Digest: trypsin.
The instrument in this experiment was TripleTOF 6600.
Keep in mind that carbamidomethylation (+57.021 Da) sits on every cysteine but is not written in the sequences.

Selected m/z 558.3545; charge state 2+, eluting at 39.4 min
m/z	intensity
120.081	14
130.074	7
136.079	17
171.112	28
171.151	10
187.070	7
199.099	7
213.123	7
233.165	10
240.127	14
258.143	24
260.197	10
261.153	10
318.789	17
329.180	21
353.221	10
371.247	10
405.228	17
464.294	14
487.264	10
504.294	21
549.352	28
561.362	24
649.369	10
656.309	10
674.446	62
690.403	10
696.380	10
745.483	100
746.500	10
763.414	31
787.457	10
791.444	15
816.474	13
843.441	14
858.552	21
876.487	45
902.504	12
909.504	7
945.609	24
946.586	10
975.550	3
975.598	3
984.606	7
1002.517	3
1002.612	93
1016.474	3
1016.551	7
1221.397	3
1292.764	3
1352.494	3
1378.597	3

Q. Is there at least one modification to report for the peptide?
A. No, nothing to report.

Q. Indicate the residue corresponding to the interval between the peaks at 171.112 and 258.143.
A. The residue matching the gap of 87.031 is serine (S), residue mass 87.032.

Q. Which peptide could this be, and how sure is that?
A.
#1 IGSLALTSLLK: confident, 99%

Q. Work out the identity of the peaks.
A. 260.20 -> y2; 561.36 -> y5; 674.45 -> y6; 745.48 -> y7; 858.55 -> y8; 945.61 -> y9; 1002.61 -> y10; 171.11 -> b2; 258.14 -> b3; 464.29 -> y9-18^2; 984.61 -> y10-18; 353.22 -> b4-18; 549.35 -> precursor-18^2; 329.18 -> internal-GSLA

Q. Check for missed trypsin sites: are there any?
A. No, none.

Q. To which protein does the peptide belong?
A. D-cysteine desulfhydrase (CEY00_Acc02095, A0A2R6RXZ5), residues 182 to 192.